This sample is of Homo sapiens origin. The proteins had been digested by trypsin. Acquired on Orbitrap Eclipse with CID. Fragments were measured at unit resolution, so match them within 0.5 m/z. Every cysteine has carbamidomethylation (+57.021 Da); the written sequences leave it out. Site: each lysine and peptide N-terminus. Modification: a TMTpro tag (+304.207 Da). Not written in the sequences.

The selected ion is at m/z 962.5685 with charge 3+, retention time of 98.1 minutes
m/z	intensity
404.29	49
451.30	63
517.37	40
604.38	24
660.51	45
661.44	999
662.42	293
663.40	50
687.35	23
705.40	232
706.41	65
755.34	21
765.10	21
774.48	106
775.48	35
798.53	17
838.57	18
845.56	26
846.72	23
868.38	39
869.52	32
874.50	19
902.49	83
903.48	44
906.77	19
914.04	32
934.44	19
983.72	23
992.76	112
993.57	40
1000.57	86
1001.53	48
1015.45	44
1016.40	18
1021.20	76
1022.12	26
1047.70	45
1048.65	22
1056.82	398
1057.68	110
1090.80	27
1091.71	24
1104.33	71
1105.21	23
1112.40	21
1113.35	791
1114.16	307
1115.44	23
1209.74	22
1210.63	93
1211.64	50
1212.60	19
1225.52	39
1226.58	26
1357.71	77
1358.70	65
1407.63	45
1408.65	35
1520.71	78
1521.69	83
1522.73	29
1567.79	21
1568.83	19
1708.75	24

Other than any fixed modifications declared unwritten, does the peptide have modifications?
No, none.

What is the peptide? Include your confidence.
VISTPPTPIFPISDDVGAIPIK (confidence 99%)

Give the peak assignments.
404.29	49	b1
451.30	63	y1
517.37	40	b2
604.38	24	b3
660.51	45	?
661.44	999	y3
662.42	293	y3 iso1
663.40	50	?
687.35	23	b4-H2O
705.40	232	b4
706.41	65	b4 iso1
755.34	21	?
765.10	21	y12++
774.48	106	y4
775.48	35	?
798.53	17	?
838.57	18	?
845.56	26	y5
846.72	23	?
868.38	39	?
869.52	32	?
874.50	19	?
902.49	83	y6
903.48	44	y6 iso1
906.77	19	?
914.04	32	?
934.44	19	?
983.72	23	?
992.76	112	b16++
993.57	40	?
1000.57	86	b7
1001.53	48	?
1015.45	44	?
1016.40	18	?
1021.20	76	b17++
1022.12	26	?
1047.70	45	b18-H2O++
1048.65	22	?
1056.82	398	b18++
1057.68	110	?
1090.80	27	?
1091.71	24	?
1104.33	71	?
1105.21	23	?
1112.40	21	?
1113.35	791	b19++
1114.16	307	?
1115.44	23	?
1209.74	22	?
1210.63	93	b9
1211.64	50	b9 iso1
1212.60	19	?
1225.52	39	?
1226.58	26	?
1357.71	77	b10
1358.70	65	b10 iso1
1407.63	45	?
1408.65	35	?
1520.71	78	?
1521.69	83	?
1522.73	29	?
1567.79	21	b12
1568.83	19	b12 iso1
1708.75	24	?

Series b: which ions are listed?
b1, b2, b3, b4, b7, b9, b10, b12, b16, b17, b18 and b19.

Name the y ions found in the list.
y1, y3, y4, y5, y6 and y12.

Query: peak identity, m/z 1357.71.
You are looking at b10 at m/z 1357.71, which corresponds to the first 10 residues (VISTPPTPIF), charge 1+.

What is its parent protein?
Receptor-type tyrosine-protein phosphatase zeta (PTPRZ1, P23471), residues 1681 to 1702.